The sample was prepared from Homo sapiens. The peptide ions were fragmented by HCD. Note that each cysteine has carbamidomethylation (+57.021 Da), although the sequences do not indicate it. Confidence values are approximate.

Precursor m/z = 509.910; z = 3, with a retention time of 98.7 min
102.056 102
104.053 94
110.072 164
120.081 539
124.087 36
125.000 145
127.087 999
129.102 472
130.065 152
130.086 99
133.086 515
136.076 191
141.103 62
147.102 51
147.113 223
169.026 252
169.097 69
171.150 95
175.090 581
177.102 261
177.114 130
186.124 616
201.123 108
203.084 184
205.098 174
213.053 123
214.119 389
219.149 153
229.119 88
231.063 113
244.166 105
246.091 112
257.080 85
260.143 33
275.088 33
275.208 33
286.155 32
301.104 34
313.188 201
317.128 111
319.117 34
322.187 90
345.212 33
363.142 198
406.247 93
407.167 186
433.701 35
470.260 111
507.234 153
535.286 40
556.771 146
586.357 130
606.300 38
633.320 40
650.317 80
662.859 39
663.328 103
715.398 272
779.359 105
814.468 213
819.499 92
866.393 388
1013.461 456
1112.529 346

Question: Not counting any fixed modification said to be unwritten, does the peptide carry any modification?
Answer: No modifications to list.

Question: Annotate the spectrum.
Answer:
- y1 +K, 147.113
- y2 +K, 275.208
- y3 +M, 406.247
- y4 +E, 535.286
- y5 +D, 650.317
- y6 +E, 779.359
- y7 +S, 866.393
- y7++, 433.701
- y8 +F, 1013.461
- y8++, 507.234
- y9 +V, 1112.529
- y9++, 556.771
- y10++ +V, 606.300
- y11++ +N, 663.328
- b2 +AM, 203.084
- b3 +N, 317.128
- y1-H2O, 129.102
- y1-NH3, 130.086
- a2, 175.090
- NVV internal, 313.188
- immonium E, 102.056
- immonium M, 104.053
- immonium F, 120.081

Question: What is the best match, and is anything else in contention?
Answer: AMNVVFSEDEMKK
Assignment confidence: firm, 99%
Competing matches: n/a